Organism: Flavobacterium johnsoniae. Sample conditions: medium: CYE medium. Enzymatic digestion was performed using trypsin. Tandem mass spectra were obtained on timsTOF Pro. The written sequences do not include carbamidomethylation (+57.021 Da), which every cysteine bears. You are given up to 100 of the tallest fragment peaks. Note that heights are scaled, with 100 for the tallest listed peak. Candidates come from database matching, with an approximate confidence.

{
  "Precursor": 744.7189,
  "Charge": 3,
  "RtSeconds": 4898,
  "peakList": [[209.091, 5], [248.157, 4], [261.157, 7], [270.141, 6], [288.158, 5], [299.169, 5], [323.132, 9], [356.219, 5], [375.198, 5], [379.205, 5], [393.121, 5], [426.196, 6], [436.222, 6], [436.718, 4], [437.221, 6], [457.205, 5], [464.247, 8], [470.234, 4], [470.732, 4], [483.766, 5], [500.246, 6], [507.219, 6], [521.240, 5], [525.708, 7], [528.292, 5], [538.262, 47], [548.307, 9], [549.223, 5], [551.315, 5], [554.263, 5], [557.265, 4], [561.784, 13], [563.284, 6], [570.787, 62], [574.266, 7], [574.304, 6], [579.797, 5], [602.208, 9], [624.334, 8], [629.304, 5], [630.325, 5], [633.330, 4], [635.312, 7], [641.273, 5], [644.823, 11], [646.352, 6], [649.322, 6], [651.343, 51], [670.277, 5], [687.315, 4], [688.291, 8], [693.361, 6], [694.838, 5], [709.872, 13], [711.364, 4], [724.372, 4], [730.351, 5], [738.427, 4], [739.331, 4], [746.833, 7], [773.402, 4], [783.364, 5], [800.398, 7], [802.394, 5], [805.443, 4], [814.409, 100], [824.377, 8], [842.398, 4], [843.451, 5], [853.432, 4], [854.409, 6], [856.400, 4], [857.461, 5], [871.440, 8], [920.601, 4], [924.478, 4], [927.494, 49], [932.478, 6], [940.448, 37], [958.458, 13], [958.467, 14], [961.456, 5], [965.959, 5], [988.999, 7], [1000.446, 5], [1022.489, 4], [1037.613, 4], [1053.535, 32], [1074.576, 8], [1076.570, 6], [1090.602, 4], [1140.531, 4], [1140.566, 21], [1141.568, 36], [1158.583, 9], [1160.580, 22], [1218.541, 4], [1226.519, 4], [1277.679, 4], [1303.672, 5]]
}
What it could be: {"FPVNDNLASLSFLYLYNNK": 0.99}
Modifications: none | Elemental formula: C105H154N24O30 | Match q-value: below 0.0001 | Taxon: Flavobacterium johnsoniae | Observed mass: 2231.135 Da
Fragment assignments:
814.409,y6+
651.343,y5+
927.494,y7+
538.262,y4+
940.448,b9-H2O+
1141.568,b11-NH3+
1053.535,b10-H2O+
1140.566,b11-H2O+
958.467,b9+
1158.583,b11+
464.247,y7++
871.440,b8+
1074.576,y8+
261.157,y2+
800.398,b7+
854.409,b8-NH3+
630.325,y16+++
288.158,internal SLS
457.205,internal NDNL
554.263,internal YLYN
783.364,b7-NH3+
375.198,y3+
521.240,y4-NH3+
670.277,b6-NH3+
687.315,b6+
853.432,b8-H2O+